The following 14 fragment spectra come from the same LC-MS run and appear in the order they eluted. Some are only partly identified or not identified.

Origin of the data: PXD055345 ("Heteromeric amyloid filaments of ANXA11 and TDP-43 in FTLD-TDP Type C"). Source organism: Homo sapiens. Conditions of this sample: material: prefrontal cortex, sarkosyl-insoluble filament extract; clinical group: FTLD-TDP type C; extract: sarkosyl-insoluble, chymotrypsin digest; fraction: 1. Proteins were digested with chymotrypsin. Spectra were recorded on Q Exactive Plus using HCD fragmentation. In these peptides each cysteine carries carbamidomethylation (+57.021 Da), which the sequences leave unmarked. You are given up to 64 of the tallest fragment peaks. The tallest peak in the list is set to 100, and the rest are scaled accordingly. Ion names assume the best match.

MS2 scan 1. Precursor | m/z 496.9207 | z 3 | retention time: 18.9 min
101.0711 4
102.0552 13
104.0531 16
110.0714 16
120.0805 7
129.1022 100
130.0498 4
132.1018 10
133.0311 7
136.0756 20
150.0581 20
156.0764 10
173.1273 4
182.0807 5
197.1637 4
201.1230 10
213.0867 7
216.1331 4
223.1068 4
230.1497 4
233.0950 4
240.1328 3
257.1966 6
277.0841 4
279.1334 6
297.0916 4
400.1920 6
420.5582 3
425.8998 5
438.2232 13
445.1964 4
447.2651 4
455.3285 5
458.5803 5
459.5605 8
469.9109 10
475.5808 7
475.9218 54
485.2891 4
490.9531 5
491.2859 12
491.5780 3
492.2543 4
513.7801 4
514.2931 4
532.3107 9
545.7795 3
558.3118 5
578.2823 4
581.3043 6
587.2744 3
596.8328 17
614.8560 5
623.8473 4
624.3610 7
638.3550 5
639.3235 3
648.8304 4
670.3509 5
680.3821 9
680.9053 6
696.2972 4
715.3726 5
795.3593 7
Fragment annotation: y(1) 150.0581; y(2) 297.0916; b(2) 257.1966; b(2)++ 129.1022; b(4) 455.3285; b(9)++ 532.3107; b(10)++ 596.8328; b(11)++ 670.3509; y(2)-CH4SO 233.0950; Imm-E 102.0552; Imm-M 104.0531; Imm-Y 136.0756
Leading candidate: KKVVKETSYEM[Oxidation]M
ID confidence: medium
Runners-up: none

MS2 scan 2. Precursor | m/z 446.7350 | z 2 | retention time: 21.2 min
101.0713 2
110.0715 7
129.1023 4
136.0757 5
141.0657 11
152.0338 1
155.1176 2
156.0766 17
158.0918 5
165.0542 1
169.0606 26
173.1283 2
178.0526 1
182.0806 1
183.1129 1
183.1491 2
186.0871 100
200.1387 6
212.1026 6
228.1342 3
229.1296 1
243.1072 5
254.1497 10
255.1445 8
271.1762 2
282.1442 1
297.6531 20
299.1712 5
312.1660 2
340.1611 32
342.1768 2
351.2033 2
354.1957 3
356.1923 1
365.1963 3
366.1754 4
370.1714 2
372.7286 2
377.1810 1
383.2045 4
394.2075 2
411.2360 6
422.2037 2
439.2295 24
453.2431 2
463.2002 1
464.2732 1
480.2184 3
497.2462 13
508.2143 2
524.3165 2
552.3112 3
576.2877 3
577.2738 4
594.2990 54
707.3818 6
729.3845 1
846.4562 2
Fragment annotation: y(1) 156.0766; y(2) 255.1445; y(3) 383.2045; y(4) 497.2462; y(5) 594.2990; y(5)++ 297.6531; y(6) 707.3818; y(6)++ 354.1957; b(2) 186.0871; b(3) 299.1712; y(3)-NH3 366.1754; y(4)-NH3 480.2184; y(5)-NH3 577.2738; b(2)-NH3 169.0606; b(3)-NH3 282.1442; a(2) 158.0918; a(3) 271.1762; NL-CO internal 200.1387; PN internal 212.1026; NL internal 228.1342; NQ internal 243.1072; PNQ internal 340.1611; NQV internal 342.1768; NLPN internal 439.2295; LPNQ internal 453.2431; Imm-Q 101.0713; Imm-H 110.0715
Leading candidate: ANLPNQVH
ID confidence: high
Runners-up: none
Calculated mass: 891.4563 Da
Mass error: -0.9 ppm
Taxon: Homo sapiens
Peptide ends: one end was not made by the enzyme

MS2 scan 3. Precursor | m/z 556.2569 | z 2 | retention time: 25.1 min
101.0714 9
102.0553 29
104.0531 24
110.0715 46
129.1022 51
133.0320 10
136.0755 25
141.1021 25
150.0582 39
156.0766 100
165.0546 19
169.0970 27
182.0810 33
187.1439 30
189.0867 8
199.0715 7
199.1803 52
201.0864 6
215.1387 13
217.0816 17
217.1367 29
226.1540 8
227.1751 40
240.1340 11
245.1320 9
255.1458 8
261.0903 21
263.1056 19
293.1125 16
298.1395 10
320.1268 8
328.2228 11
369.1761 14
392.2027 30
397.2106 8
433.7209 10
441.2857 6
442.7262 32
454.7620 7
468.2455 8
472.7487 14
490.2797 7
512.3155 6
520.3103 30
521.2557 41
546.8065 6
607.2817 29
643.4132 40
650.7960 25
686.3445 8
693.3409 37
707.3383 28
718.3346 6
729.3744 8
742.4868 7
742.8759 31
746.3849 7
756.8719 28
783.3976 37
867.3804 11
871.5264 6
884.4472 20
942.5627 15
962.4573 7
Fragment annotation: y(1) 150.0582; y(8) 867.3804; b(2) 245.1320; b(7) 746.3849; b(9) 962.4573; y(2)-H2O 261.0903; a(2) 217.1367; Imm-Q 101.0714; Imm-E 102.0553; Imm-M 104.0531
Leading candidate: MLKASSQSEM
ID confidence: low
Runners-up: none

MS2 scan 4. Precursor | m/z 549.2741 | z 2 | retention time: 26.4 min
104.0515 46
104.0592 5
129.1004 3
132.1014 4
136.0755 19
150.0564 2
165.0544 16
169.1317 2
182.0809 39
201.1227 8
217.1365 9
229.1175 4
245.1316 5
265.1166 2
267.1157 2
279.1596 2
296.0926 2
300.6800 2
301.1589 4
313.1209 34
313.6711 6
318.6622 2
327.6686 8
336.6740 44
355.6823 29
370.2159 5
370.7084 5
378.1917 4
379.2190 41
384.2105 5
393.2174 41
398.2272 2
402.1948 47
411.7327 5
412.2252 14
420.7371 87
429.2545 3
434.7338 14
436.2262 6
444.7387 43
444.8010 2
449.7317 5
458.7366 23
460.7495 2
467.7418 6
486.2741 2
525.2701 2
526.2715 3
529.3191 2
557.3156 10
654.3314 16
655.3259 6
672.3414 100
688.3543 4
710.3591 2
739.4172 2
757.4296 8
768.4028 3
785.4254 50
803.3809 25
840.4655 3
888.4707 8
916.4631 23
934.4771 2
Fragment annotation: y(1) 182.0809; y(2) 313.1209; b(3) 301.1589; b(4) 429.2545; b(5) 486.2741; b(6) 557.3156; b(6)++ 279.1596; b(7) 672.3414; b(7)++ 336.6740; b(8) 785.4254; b(8)++ 393.2174; b(9) 916.4631; b(9)++ 458.7366; b(4)-NH3 412.2252; b(7)-H2O 654.3314; b(7)-H2O++ 327.6686; b(8)-NH3 768.4028; b(8)-H2O++ 384.2105; b(9)-H2O++ 449.7317; a(6) 529.3191; a(8) 757.4296; a(9) 888.4707; DI-CO internal 201.1227; IM-CO internal 217.1365; DI internal 229.1175; IM internal 245.1316; Imm-M 104.0515; Imm-Y 136.0755
Leading candidate: SGRKGADIMY
ID confidence: high
Runners-up: none
Calculated mass: 1096.5335 Da
Mass error: +0.1 ppm
Peptide ends: one end was not made by the enzyme

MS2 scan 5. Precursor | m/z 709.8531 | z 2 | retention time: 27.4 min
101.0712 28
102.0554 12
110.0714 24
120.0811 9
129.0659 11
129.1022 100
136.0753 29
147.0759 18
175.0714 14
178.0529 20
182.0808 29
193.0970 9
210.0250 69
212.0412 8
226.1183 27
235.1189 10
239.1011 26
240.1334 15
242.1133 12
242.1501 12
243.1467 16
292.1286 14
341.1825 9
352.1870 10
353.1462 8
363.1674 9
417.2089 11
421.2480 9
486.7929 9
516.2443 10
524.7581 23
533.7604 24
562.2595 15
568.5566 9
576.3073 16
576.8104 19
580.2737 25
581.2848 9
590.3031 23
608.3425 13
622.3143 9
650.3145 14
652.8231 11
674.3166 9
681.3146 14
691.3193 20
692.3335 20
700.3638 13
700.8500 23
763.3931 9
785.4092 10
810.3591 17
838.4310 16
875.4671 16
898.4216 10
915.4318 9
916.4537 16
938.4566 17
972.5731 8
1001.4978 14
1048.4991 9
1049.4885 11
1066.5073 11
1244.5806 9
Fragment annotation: y(1) 182.0808; y(2) 239.1011; y(3) 352.1870; y(5) 608.3425; y(7) 838.4310; y(8) 1001.4978; y(10)++ 622.3143; b(2) 175.0714; b(4) 417.2089; b(5) 580.2737; b(6) 681.3146; b(7) 810.3591; b(8) 938.4566; b(9) 1066.5073; b(9)++ 533.7604; b(10)++ 590.3031; b(5)-H2O 562.2595; b(9)-H2O 1048.4991; b(9)-NH3 1049.4885; b(9)-H2O++ 524.7581; a(2) 147.0759; parent-NH3++ 700.8500; Imm-Q 101.0712; Imm-E 102.0554; Imm-Y 136.0753
Leading candidate: SSNKYTEKQIGY selected as M+1
ID confidence: high
Runners-up: none
Calculated mass: 1416.6885 Da
Taxon: Homo sapiens

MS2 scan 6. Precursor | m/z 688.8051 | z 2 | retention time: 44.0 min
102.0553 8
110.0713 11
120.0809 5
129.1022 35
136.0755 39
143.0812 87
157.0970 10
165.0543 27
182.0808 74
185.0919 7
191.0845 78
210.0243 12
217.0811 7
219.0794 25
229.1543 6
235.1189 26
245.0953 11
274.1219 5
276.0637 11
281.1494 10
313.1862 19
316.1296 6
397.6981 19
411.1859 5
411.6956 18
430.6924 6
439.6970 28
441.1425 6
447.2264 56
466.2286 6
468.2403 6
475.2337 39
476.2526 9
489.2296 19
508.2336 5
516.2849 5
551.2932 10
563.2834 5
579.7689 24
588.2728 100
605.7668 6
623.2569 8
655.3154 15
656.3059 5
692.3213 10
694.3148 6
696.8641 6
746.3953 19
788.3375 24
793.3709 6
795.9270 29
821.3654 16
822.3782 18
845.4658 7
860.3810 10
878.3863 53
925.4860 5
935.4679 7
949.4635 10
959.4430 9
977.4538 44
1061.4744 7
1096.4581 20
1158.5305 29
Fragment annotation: y(1) 182.0808; y(2) 281.1494; y(9) 1061.4744; y(10) 1158.5305; y(10)++ 579.7689; b(2) 219.0794; b(3) 316.1296; b(6) 694.3148; b(10) 1096.4581; a(2) 191.0845; PSK internal 313.1862; SKYS internal 466.2286; PSKY internal 476.2526; PSKYS internal 563.2834; PSKYSE internal 692.3213; Imm-E 102.0553; Imm-Y 136.0755
Leading candidate: SMPSKYSEEGVY
ID confidence: medium
Runners-up: none

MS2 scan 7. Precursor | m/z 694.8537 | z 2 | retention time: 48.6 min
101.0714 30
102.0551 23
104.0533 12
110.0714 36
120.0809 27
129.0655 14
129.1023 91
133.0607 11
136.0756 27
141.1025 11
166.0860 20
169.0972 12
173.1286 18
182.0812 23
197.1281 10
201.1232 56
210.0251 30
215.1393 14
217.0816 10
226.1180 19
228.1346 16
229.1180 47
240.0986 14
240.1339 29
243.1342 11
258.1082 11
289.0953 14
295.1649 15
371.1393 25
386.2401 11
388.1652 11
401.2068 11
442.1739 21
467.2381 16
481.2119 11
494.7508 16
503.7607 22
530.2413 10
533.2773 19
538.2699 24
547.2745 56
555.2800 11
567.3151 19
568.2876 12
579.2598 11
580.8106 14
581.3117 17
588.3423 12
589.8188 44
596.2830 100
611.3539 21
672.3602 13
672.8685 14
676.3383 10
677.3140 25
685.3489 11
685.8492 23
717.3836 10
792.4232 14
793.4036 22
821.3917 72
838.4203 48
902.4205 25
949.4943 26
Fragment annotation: y(1) 182.0812; y(2) 295.1649; y(5) 567.3151; y(7) 792.4232; b(3) 467.2381; b(4) 596.2830; b(6) 821.3917; b(7) 949.4943; b(8)++ 503.7607; b(9)++ 547.2745; b(4)-NH3 579.2598; b(8)-H2O++ 494.7508; b(9)-H2O++ 538.2699; a(4) 568.2876; a(6) 793.4036; parent-H2O++ 685.3489; parent-NH3++ 685.8492; KGSI internal 386.2401; PQKGSI internal 611.3539; Imm-Q 101.0714; Imm-E 102.0551; Imm-F 120.0809; Imm-Y 136.0756
Leading candidate: RFYEPQKGSIY selected as M+1
ID confidence: high
Runners-up: none
Calculated mass: 1386.6932 Da
Taxon: Homo sapiens

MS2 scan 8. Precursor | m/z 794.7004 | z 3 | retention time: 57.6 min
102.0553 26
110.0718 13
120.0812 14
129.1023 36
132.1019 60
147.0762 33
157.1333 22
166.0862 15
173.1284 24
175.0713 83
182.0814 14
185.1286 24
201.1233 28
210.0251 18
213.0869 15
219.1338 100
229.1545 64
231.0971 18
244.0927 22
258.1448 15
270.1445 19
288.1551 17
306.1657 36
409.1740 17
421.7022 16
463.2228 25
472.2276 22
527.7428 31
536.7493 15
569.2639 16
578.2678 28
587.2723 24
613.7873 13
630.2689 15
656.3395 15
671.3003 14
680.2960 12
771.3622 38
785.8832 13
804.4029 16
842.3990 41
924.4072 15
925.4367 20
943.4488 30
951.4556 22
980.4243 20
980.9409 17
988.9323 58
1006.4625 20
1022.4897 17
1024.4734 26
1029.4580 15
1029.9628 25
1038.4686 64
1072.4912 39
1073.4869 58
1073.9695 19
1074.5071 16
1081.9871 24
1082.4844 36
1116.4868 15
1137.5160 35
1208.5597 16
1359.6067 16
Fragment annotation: y(1) 132.1019; y(2) 219.1338; y(3) 306.1657; y(8) 951.4556; y(9) 1022.4897; y(10) 1137.5160; y(10)++ 569.2639; y(11) 1208.5597; b(5) 656.3395; b(6) 771.3622; b(7) 842.3990; b(7)++ 421.7022; b(8) 943.4488; b(8)++ 472.2276; b(9) 1072.4912; b(9)++ 536.7493; b(10)++ 587.2723; b(12) 1359.6067; b(16)++ 924.4072; b(17)++ 988.9323; b(18)++ 1038.4686; b(19)++ 1081.9871; y(2)-H2O 201.1233; y(3)-H2O 288.1551; b(8)-H2O 925.4367; b(8)-H2O++ 463.2228; b(9)-H2O++ 527.7428; b(10)-H2O++ 578.2678; b(11)-H2O++ 613.7873; b(12)-H2O++ 671.3003; b(17)-NH3++ 980.4243; b(18)-H2O++ 1029.4580; b(18)-NH3++ 1029.9628; b(20)-H2O++ 1116.4868; SS-CO internal 147.0762; SS internal 175.0713; TE-H2O internal 213.0869; TE internal 231.0971; Imm-E 102.0553; b(9) 13C 1073.4869; b(19)++ 13C 1082.4844
Leading candidate: QRELEDATETADAM[Oxidation]NREVSSL selected as M+1
ID confidence: high
Runners-up: none
Calculated mass: 2380.0812 Da
Taxon: Homo sapiens

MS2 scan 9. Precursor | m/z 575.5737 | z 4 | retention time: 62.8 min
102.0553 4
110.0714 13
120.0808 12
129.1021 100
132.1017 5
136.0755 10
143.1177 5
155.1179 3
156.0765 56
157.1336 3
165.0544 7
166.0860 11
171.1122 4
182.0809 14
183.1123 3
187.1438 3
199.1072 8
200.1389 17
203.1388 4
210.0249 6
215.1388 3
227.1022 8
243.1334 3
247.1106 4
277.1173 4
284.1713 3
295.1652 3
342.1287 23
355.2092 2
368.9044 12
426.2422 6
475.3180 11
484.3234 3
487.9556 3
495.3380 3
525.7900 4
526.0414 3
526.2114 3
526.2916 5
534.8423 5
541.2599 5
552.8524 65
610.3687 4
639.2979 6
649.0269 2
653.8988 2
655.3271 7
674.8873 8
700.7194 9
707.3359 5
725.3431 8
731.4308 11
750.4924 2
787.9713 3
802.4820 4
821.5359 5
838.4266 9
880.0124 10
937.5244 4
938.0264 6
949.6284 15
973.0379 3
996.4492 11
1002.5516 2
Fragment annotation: y(1) 156.0765; y(2) 284.1713; y(3) 355.2092; y(6) 610.3687; y(10)++ 552.8524; y(10)+++ 368.9044; y(12)++ 674.8873; y(13)++ 731.4308; y(13)+++ 487.9556; y(14)++ 787.9713; y(16)++ 880.0124; y(19)+++ 700.7194; y(19)++++ 525.7900; b(2) 200.1389; b(5) 541.2599; b(7) 725.3431; b(8) 838.4266; b(17)++ 937.5244; b(18)++ 973.0379; b(18)+++ 649.0269; b(2)-NH3 183.1123; b(7)-H2O 707.3359; PE-CO internal 199.1072; LE-CO internal 215.1388; PE internal 227.1022; LE internal 243.1334; PED internal 342.1287; PRIK internal 495.3380; PEDPS internal 526.2114; PEDPSL internal 639.2979; PSLLED internal 655.3271; Imm-E 102.0553; Imm-H 110.0714; y(19)++++ 13C 526.0414; y(19)++++ 13C2 526.2916; b(17)++ 13C 938.0264
Leading candidate: AKPEDPSLLEDPRIKAIAAKH
ID confidence: high
Runners-up: none
Calculated mass: 2298.2696 Da
Mass error: -1.7 ppm
Taxon: Homo sapiens
Peptide ends: one end was not made by the enzyme

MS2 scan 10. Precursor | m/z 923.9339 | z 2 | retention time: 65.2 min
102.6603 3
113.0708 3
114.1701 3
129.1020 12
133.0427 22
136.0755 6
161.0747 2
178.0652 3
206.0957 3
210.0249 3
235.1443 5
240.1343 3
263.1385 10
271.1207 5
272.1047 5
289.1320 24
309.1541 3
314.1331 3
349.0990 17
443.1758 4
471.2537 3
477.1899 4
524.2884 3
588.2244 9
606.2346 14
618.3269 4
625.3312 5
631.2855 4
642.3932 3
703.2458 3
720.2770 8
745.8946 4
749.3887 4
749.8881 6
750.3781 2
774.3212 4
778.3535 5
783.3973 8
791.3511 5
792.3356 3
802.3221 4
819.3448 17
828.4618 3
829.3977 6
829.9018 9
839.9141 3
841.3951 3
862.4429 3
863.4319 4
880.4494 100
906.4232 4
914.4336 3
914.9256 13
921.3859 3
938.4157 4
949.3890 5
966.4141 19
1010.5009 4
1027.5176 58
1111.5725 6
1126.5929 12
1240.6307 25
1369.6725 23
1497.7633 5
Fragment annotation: y(5) 625.3312; y(7) 783.3973; y(8) 880.4494; y(9) 1027.5176; y(10) 1126.5929; y(11) 1240.6307; y(12) 1369.6725; y(13) 1497.7633; y(13)++ 749.3887; y(14)++ 829.3977; b(3) 349.0990; b(4) 477.1899; b(5) 606.2346; b(6) 720.2770; b(7) 819.3448; b(8) 966.4141; y(8)-H2O 862.4429; y(8)-NH3 863.4319; y(9)-NH3 1010.5009; b(5)-H2O 588.2244; b(6)-NH3 703.2458; b(7)-NH3 802.3221; b(8)-NH3 949.3890; a(2) 161.0747; a(7) 791.3511; a(8) 938.4157; parent-H2O++ 914.4336; parent-NH3++ 914.9256; CK internal 289.1320; KENV internal 471.2537; Imm-C(cam) 133.0427; y(13)++ 13C 749.8881; y(14)++ 13C 829.9018
Leading candidate: GMCKENVFPGTTTRTF selected as M+1
ID confidence: high
Runners-up: none
Calculated mass: 1844.8549 Da
Taxon: Homo sapiens

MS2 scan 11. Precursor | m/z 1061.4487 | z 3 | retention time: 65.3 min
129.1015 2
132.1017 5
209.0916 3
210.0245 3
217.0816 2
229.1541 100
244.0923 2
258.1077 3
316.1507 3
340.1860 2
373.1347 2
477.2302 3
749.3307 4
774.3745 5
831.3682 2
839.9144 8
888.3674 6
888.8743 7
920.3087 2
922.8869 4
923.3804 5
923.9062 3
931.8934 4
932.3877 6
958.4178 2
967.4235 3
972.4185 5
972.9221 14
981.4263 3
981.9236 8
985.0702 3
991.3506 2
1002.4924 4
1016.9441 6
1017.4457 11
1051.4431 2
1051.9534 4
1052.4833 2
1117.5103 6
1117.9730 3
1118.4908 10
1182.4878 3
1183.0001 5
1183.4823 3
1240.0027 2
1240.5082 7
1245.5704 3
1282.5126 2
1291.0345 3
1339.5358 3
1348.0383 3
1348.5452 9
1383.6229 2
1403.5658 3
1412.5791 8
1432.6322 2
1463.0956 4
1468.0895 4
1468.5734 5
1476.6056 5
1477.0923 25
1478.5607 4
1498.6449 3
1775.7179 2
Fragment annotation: y(1) 132.1017; y(2) 229.1541; y(25)++ 1412.5791; b(7) 774.3745; b(9) 1002.4924; b(10) 1117.5103; b(11) 1245.5704; b(13)++ 749.3307; b(15)++ 888.3674; b(16)++ 931.8934; b(17)++ 981.4263; b(18)++ 1016.9441; b(20)++ 1117.9730; b(21)++ 1182.4878; b(22)++ 1240.0027; b(24)++ 1348.0383; b(26)++ 1476.6056; y(3)-H2O 340.1860; b(16)-H2O++ 922.8869; b(16)-NH3++ 923.3804; b(17)-H2O++ 972.4185; b(17)-NH3++ 972.9221; b(19)-H2O++ 1051.4431; b(19)-NH3++ 1051.9534; b(24)-NH3++ 1339.5358; b(25)-NH3++ 1403.5658; b(26)-NH3++ 1468.0895; DT internal 217.0816; DQ internal 244.0923; QE internal 258.1077; SDL internal 316.1507; DQE internal 373.1347; b(15)++ 13C 888.8743; b(16)++ 13C 932.3877; b(17)++ 13C 981.9236; b(18)++ 13C 1017.4457; b(22)++ 13C 1240.5082; b(24)++ 13C 1348.5452
Leading candidate: SLRSQSDLDDQHDYDSVASDEDTDQEPL selected as M+2
ID confidence: medium
Runners-up: SLRSQSDLDDQHDYDSVASDEDTDQ[Deamidated]EPL selected as M+1, very low
Taxon: Homo sapiens

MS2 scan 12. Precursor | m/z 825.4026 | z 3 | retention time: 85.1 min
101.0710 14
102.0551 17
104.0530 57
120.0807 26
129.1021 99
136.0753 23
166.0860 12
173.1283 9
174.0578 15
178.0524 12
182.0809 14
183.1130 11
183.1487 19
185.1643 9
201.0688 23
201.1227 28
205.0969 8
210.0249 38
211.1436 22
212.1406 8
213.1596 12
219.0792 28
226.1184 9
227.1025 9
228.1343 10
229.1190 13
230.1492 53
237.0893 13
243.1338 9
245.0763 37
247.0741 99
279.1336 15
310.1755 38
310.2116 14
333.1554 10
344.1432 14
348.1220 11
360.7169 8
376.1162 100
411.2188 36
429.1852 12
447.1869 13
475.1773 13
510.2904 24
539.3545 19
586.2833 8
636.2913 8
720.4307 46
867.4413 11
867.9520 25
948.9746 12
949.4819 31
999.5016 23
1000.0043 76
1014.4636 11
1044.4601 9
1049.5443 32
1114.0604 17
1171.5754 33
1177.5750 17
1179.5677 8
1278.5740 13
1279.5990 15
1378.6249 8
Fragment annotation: y(1) 182.0809; y(2) 310.1755; y(3) 411.2188; y(4) 510.2904; y(6) 720.4307; y(6)++ 360.7169; y(15)++ 867.4413; y(16)++ 948.9746; y(17)++ 999.5016; b(2) 247.0741; b(3) 376.1162; b(4) 475.1773; a(2) 219.0792; a(3) 348.1220; a(4) 447.1869; PIV internal 310.2116; DEV internal 344.1432; PIVTK internal 539.3545; Imm-Q 101.0710; Imm-E 102.0551; Imm-M 104.0530; Imm-Y 136.0753; y(16)++ 13C 949.4819; y(17)++ 13C 1000.0043
Leading candidate: MDEVTYGELEKEEAQPIVTKY selected as M+2
ID confidence: fairly high
Runners-up: MDEVTYGELEKEEAQ[Deamidated]PIVTKY selected as M+1, very low
Calculated mass: 2471.1778 Da
Taxon: Homo sapiens

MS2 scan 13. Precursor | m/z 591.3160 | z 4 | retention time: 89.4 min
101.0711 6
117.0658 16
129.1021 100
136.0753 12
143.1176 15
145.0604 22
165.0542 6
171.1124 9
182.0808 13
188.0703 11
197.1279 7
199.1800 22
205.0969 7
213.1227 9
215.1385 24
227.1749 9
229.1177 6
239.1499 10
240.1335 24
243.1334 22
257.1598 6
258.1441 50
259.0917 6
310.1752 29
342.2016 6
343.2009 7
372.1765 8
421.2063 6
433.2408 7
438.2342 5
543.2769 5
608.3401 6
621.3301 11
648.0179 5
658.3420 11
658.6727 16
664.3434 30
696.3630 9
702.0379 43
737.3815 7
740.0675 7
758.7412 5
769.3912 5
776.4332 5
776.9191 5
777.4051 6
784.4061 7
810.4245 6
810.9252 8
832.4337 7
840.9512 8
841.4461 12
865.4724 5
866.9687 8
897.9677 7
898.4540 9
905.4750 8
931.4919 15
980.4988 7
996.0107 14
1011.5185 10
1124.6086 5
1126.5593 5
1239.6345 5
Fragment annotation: y(1) 182.0808; y(2) 310.1752; y(3) 438.2342; y(5) 608.3401; y(6) 737.3815; y(7) 865.4724; y(7)++ 433.2408; y(8) 980.4988; y(14)++ 810.4245; y(15)++ 866.9687; y(16)++ 931.4919; y(16)+++ 621.3301; y(17)++ 996.0107; y(17)+++ 664.3434; y(18)+++ 702.0379; y(20)+++ 758.7412; b(2) 145.0604; b(3) 258.1441; y(3)-NH3 421.2063; b(3)-H2O 240.1335; a(2) 117.0658; GL-CO internal 143.1176; GL internal 171.1124; LL-CO internal 199.1800; LE-CO internal 215.1385; LL internal 227.1749; ID internal 229.1177; LE internal 243.1334; QK internal 257.1598; EE internal 259.0917; LEE internal 372.1765; Imm-Q 101.0711; Imm-Y 136.0753; y(14)++ 13C 810.9252
Leading candidate: SGLLEELARNGQIDKEAVQKY selected as M+1
ID confidence: high
Runners-up: none
Calculated mass: 2360.2336 Da
Taxon: Homo sapiens

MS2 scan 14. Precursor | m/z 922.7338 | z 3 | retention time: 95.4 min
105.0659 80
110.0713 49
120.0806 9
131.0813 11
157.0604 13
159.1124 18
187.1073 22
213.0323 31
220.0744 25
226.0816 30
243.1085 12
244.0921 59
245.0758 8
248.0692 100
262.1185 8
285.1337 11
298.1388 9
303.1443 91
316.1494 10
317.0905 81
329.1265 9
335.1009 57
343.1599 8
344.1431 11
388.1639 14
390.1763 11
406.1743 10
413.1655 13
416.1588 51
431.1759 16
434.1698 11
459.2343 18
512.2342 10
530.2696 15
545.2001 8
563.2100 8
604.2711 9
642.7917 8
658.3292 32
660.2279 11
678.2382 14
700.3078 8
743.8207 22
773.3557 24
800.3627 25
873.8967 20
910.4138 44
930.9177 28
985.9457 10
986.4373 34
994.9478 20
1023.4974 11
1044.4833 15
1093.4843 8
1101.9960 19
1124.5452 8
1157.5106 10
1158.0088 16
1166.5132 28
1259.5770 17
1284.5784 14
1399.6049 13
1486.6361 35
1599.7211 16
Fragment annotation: y(2) 303.1443; y(4) 459.2343; y(5) 530.2696; y(7) 658.3292; y(8) 773.3557; y(9) 910.4138; y(10) 1023.4974; y(11) 1124.5452; y(12) 1284.5784; y(12)++ 642.7917; y(13) 1399.6049; y(13)++ 700.3078; y(14) 1486.6361; y(14)++ 743.8207; y(15) 1599.7211; y(15)++ 800.3627; y(16)++ 873.8967; y(17)++ 930.9177; y(18)++ 994.9478; y(19)++ 1044.4833; y(20)++ 1101.9960; y(21)++ 1166.5132; y(23)++ 1259.5770; b(2) 248.0692; b(3) 335.1009; b(4) 434.1698; b(5) 563.2100; b(6) 678.2382; y(2)-H2O 285.1337; y(18)-H2O++ 985.9457; y(18)-NH3++ 986.4373; y(20)-NH3++ 1093.4843; y(21)-H2O++ 1157.5106; y(21)-NH3++ 1158.0088; b(3)-H2O 317.0905; b(4)-H2O 416.1588; b(5)-H2O 545.2001; b(6)-H2O 660.2279; a(2) 220.0744; a(4) 406.1743; SV-CO internal 159.1124; SV internal 187.1073; QN internal 243.1085; DGA internal 244.0921; ED internal 245.0758; NF internal 262.1185; SVE-H2O internal 298.1388; SVE internal 316.1494; DVQ internal 343.1599; VED internal 344.1431; QNF internal 390.1763; SVED internal 431.1759; Imm-H 110.0713; Imm-F 120.0806
Leading candidate: SCSVEDVQNFLSDCTIHDGAAGVHF selected as M+1
ID confidence: high
Runners-up: none
Calculated mass: 2764.1857 Da
Taxon: Homo sapiens